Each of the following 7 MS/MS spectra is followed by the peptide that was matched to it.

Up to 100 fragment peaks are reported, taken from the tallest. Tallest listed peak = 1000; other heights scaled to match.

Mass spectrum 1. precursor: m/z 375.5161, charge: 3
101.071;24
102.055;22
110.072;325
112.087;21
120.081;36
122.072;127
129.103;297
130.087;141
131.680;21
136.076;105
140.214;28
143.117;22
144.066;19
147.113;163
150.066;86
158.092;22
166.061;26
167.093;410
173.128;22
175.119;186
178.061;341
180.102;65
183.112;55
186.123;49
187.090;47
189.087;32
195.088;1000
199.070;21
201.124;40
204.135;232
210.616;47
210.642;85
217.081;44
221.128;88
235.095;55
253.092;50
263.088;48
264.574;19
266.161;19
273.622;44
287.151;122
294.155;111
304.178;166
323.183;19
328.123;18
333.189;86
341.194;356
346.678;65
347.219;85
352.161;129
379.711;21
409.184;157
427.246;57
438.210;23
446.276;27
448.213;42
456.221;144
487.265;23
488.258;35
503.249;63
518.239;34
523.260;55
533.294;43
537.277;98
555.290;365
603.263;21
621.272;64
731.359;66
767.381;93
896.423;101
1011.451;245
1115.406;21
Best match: LDEYRDASR
Certainty: probable, 90%
Alternative assignments: none
PTMs: none
Mass error: +0.6 ppm
Source protein: DNA mismatch repair protein MutS (mutS, P49849)
Assigned peaks: 1011.451 y8, 175.119 y1, 136.076 Imm-Y, 896.423 y7, 767.381 y6, 333.189 y3, 448.213 y4, 201.124 a2, 158.092 y1-NH3, 102.055 Imm-E, 112.087 Imm-R-NH3

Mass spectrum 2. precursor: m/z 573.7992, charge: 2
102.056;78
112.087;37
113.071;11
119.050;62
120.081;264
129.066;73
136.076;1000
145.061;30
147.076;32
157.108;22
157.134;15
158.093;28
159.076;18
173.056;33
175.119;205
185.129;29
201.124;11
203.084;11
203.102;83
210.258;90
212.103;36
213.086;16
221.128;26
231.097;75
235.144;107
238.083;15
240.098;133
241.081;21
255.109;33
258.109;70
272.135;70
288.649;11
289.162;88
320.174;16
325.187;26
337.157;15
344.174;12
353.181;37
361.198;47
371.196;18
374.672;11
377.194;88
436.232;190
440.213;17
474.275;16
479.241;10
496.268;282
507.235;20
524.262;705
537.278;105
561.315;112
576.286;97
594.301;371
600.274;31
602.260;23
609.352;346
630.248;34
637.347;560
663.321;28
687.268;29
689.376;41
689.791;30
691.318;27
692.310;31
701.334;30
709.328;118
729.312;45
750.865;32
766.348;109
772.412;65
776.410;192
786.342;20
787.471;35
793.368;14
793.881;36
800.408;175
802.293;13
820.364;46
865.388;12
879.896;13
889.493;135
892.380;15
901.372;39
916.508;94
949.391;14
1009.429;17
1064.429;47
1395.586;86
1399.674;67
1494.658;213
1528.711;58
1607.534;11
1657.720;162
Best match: EQLSQSLWR
Certainty: probable, 90%
Alternative assignments: none
PTMs: none
Mass error: +0.8 ppm
Source protein: Bifunctional cytochrome P450/NADPH--P450 reductase 2 (cypB, O08336)
Assigned peaks: 175.119 y1, 776.410 y6, 889.493 y7, 240.098 b2-H2O, 561.315 y4, 102.056 a1, 258.109 b2, 361.198 y2, 689.376 y5, 112.087 Imm-R-NH3, 353.181 b3-H2O, 158.093 y1-NH3, 157.108 y1-H2O, 241.081 b2-NH3, 371.196 b3, 440.213 b4-H2O, 344.174 y2-NH3

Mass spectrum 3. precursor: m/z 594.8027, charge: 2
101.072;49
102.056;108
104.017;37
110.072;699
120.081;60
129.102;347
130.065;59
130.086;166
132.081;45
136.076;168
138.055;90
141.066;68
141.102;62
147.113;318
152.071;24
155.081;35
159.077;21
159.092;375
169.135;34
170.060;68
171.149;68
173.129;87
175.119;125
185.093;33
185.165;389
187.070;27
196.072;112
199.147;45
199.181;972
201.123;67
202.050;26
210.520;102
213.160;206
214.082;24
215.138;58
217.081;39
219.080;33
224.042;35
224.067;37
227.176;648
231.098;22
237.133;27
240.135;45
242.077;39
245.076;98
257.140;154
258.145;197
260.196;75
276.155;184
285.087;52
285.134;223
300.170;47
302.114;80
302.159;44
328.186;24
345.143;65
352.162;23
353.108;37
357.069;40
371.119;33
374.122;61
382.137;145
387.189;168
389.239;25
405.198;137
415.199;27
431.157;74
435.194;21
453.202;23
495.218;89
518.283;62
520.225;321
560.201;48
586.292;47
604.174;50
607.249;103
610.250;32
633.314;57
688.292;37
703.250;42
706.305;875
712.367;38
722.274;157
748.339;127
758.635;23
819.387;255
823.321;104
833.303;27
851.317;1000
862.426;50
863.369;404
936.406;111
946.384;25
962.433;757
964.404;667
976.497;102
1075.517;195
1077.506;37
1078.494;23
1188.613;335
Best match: ILVDDDEELK
Certainty: confident, 99%
Alternative assignments: none
PTMs: none
Mass error: -1.1 ppm
Source protein: Ribonuclease R (rnr, O32231)
Assigned peaks: 199.181 a2, 962.433 y8, 227.176 b2, 863.369 y7, 129.102 y1-H2O, 147.113 y1, 1075.517 y9, 130.086 y1-NH3, 748.339 y6, 102.056 Imm-E, 260.196 y2, 518.283 y4, 374.122 int DEE, 633.314 y5, 586.292 p-NH3^2, 389.239 y3, 328.186 int LVD

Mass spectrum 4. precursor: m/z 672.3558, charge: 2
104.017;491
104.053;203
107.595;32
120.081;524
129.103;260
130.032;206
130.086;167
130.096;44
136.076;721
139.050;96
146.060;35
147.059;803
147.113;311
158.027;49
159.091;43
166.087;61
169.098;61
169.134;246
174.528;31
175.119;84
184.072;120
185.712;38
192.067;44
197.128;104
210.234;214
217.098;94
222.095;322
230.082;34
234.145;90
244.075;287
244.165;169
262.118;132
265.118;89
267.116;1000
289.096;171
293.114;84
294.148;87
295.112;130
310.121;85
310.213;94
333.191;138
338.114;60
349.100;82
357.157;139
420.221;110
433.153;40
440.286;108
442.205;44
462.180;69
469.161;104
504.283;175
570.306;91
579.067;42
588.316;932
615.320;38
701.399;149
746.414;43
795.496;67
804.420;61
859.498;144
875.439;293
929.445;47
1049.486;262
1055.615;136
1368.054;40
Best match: C[+71.0371]NPVLLEPIM[+15.9949]K
Certainty: probable, 90%
Alternative assignments: none
Source protein: Elongation factor G (fusA, P80868)
Assigned peaks: 147.059 a1, 147.113 y1, 129.103 y1-H2O, 104.053 Imm-M, 504.283 y4, 289.096 b2, 130.086 y1-NH3, 859.498 y7, 1055.615 y9, 440.286 y4-CH4SO, 310.213 int PVL, 294.148 y2, 795.496 y7-CH4SO, 746.414 y6, 615.320 y5-H2O

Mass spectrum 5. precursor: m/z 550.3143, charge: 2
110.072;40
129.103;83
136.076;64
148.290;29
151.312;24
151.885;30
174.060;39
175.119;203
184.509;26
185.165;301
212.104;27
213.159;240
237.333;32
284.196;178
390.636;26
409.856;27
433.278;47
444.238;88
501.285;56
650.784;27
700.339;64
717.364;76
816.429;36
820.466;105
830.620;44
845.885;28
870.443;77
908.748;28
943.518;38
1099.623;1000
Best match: VLAVGEEARR
Certainty: probable, 90%
Alternative assignments: none
PTMs: none
Mass error: -0.5 ppm
Source protein: Cell shape-determining protein Mbl (mbl, P39751)
Assigned peaks: 1099.623 p, 185.165 a2, 213.159 b2, 175.119 y1, 284.196 b3, 444.238 y8^2, 870.443 y8-NH3, 717.364 y6, 700.339 y6-NH3, 816.429 y7

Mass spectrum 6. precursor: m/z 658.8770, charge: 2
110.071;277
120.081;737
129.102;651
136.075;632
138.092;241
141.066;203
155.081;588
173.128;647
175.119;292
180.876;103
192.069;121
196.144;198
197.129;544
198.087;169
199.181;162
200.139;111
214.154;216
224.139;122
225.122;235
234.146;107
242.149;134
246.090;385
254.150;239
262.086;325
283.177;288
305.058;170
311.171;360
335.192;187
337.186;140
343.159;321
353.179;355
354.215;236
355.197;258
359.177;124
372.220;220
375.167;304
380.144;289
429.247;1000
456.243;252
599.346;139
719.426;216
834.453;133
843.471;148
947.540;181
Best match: QLQLDLSALTSK
Certainty: probable, 90%
Alternative assignments: none
PTMs: none
Mass error: +3.6 ppm
Source protein: Putative amidohydrolase YtcJ (ytcJ, O34355)
Assigned peaks: 129.102 y1-H2O, 353.179 b3-NH3, 225.122 b2-NH3, 719.426 y7, 214.154 a2, 335.192 y3, 947.540 y9, 242.149 b2, 834.453 y8, 224.139 b2-H2O, 234.146 y2

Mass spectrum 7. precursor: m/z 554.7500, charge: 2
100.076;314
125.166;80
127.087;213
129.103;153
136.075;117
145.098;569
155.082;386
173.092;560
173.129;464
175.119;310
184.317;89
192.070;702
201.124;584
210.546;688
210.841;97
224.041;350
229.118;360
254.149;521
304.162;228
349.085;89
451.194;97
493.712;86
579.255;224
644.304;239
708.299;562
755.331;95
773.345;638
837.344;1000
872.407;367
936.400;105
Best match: ATVEEQM(+15.99)ER
Certainty: confident, 99%
Alternative assignments: none
PTMs: oxidation on M7
Mass error: -1.1 ppm
Source protein: Surfactin synthase subunit 2 (srfAB, Q04747)
Assigned peaks: 837.344 y6, 773.345 y6-CH4SO, 201.124 int TV, 145.098 a2, 708.299 y5, 173.092 b2, 254.149 b3-H2O, 173.129 int TV-CO, 155.082 b2-H2O, 872.407 y7-CH4SO, 229.118 int VE, 175.119 y1, 644.304 y5-CH4SO, 304.162 y2, 579.255 y4, 936.400 y7, 451.194 y3

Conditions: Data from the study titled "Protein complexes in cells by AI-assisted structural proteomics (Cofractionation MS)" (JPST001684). Sample source (organism): Bacillus subtilis subsp. subtilis str. 168. The study maps protein–protein interactions in Bacillus subtilis by combining in-cell crosslinking MS, co-fractionation MS and AlphaFold-Multimer structure prediction. In this co-fractionation dataset, lysates of cells crosslinked in vivo with DSSO and of untreated cells (three replicates each) were separated by size exclusion chromatography and fractions analysed by label-free LC-MS/MS to compare co-elution profiles. The proteins underwent trypsin digestion. The mass spectrometer was Q Exactive.